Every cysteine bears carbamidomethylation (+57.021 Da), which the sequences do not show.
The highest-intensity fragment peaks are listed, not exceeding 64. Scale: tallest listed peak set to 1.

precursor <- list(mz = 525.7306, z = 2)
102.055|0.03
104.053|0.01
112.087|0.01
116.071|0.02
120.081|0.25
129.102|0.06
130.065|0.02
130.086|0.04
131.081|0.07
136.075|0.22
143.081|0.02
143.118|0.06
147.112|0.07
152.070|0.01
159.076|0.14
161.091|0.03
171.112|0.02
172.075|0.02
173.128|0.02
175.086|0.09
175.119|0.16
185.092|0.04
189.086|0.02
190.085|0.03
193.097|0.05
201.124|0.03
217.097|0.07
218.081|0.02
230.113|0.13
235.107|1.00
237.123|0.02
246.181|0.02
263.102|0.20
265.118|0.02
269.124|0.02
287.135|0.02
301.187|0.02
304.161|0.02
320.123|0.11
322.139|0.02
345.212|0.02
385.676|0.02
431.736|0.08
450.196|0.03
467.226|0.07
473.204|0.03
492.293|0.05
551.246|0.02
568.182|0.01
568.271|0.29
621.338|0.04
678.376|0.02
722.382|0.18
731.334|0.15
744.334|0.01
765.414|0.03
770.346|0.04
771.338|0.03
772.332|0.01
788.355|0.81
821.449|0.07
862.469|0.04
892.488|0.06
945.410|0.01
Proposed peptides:
1) DFGYTYER [0.99]
PTMs: none; Molecular formula: C48H63N11O16; Bond coverage: 6 of 7; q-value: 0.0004; Protein match: Tyrosinase copper-binding domain-containing protein (AXG93_786s1290, A0A176WHX1); Protein positions: 336-343; Taxon: Marchantia polymorpha; Precursor neutral mass: 1049.447 Da
Explained peaks: a2 (235.107) | y6 (788.355) | y4 (568.271) | imm(F) (120.081) | imm(Y) (136.075) | b2 (263.102) | y1 (175.119) | y5 (731.334) | b3 (320.123) | y3 (467.226) | y6-H2O (770.346) | imm(E) (102.055) | y3-NH3 (450.196) | y2-NH3 (287.135) | internal YT (265.118) | internal GYT (322.139) | y2 (304.161) | y6-H2O++ (385.676) | internal YT-CO (237.123) | y4-NH3 (551.246) | imm(R-NH3) (112.087)
Likely co-fragmented peptide: SAAVTEAFVR/2 at m/z 525.78, with b2 (159.076) | b3 (230.113) | y4 (492.293) | y5 (621.338) | y6 (722.382) | y7 (821.449) | y8 (892.488)

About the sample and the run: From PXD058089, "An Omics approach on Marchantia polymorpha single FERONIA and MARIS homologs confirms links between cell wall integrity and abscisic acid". Origin (species): Marchantia polymorpha. Experimental condition: run type: fraction series; material: thallus with rhizoids; pooled conditions: Tak-1, Tak-2, Mpfer-1, Mpmri-1; extract: strong cation exchange fractionation; fraction: SCX fraction 5. Protein digestion was performed with trypsin. Instrument: Q Exactive Plus, HCD.